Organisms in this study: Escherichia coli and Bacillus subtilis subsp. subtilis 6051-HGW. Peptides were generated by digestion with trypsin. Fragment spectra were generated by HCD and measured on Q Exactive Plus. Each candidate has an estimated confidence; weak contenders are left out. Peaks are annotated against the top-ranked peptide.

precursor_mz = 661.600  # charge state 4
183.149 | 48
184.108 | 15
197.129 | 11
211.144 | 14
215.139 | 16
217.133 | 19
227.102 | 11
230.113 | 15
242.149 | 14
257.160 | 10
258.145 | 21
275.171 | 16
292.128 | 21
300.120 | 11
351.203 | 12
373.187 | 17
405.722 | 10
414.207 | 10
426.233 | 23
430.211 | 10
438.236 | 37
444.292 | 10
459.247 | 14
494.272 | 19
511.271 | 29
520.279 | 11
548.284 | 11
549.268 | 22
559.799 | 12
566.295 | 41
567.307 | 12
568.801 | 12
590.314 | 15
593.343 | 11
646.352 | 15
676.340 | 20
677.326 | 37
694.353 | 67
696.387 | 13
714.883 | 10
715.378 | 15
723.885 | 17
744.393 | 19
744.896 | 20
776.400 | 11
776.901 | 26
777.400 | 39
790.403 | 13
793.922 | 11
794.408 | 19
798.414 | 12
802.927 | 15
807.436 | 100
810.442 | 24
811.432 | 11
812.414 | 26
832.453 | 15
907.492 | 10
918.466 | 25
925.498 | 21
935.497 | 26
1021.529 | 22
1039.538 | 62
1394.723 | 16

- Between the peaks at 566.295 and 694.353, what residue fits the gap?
  That is a gap of 128.058, so it matches glutamine (Q) (residue mass 128.059).

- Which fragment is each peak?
  183.149 int PI-CO, 211.144 int PI, 227.102 int PE, 230.113 b3, 242.149 int QL, 257.160 y2-H2O, 258.145 y2-NH3, 275.171 y2, 292.128 int QY, 373.187 int PFQ, 426.233 int PIGTG, 430.211 int GPFQ, 438.236 y3, 511.271 b10-H2O^2, 520.279 b10^2, 548.284 y4-H2O, 549.268 y4-NH3, 559.799 b11-H2O^2, 566.295 y4, 568.801 b11^2, 590.314 y9^2, 677.326 y5-NH3, 694.353 y5, 723.885 b15-H2O^2, 790.403 y6-NH3, 793.922 y14-H2O^2, 794.408 b8-H2O, 802.927 y14^2, 807.436 y6, 812.414 b8, 907.492 b9-H2O, 918.466 y7-NH3, 925.498 b9, 935.497 y7, 1021.529 b10-H2O, 1039.538 b10, 1394.723 y12

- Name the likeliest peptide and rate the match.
  AGTPEKLDLNPIGTGPFQLQQYQK, confident, 99%

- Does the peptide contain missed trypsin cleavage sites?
  Uncut after K6; total 1.

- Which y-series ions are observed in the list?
  y2, y3, y4, y5, y6, y7, y9, y12 and y14.

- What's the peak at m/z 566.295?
  m/z 566.295 corresponds to y4, i.e. the last 4 residues (QYQK), charge 1+.